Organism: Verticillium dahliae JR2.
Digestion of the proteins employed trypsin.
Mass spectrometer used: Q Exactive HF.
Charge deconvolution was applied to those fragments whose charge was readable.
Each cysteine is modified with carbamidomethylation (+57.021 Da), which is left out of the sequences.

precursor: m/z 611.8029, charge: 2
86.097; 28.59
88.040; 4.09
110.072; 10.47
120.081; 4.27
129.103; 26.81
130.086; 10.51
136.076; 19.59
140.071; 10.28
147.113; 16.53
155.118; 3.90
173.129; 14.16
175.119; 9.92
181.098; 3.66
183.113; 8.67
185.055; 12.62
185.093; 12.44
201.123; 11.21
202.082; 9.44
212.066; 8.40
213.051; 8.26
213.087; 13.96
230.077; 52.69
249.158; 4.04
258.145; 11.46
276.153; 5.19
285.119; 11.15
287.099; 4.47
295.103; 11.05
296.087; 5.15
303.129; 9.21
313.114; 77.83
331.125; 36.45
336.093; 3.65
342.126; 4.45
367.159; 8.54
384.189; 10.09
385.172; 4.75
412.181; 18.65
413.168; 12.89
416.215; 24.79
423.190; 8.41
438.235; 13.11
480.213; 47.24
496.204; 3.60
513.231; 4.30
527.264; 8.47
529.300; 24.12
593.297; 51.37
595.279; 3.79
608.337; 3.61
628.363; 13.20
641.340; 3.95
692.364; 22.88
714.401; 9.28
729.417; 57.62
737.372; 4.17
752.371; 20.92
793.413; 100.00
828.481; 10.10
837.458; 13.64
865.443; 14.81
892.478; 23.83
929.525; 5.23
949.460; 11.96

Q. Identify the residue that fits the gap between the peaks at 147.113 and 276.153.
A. The gap comes to 129.040. The residue that fits is glutamate (E), residue mass 129.043.

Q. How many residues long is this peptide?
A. It contains 11 residues.

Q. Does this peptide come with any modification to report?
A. Yes, this peptide carries oxidation on M9.

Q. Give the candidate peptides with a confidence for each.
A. DNTVTVIGM[+15.9949]EK (secure, 99%)

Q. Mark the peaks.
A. immonium L/I at 86.097, a1 at 88.040, y1-H2O at 129.103, y1-NH3 at 130.086, y1 at 147.113, internal TV-CO at 173.129, internal TV-H2O at 183.113, internal TV at 201.123, a2 at 202.082, b2-H2O at 212.066, b2-NH3 at 213.051, b2 at 230.077, y2-H2O at 258.145, y2 at 276.153, a3 at 303.129, b3-H2O at 313.114, b3 at 331.125, b4-H2O at 412.181, b4-NH3 at 413.168, y4-CH4SO at 416.215, y3 at 423.190, y8-NH3++ at 438.235, y4 at 480.213, b5-H2O at 513.231, y5-CH4SO at 529.300, y5 at 593.297, y6-CH4SO at 628.363, y6 at 692.364, y7-CH4SO at 729.417, y7 at 793.413, y8-CH4SO at 828.481, y8 at 892.478, y9-CH4SO at 929.525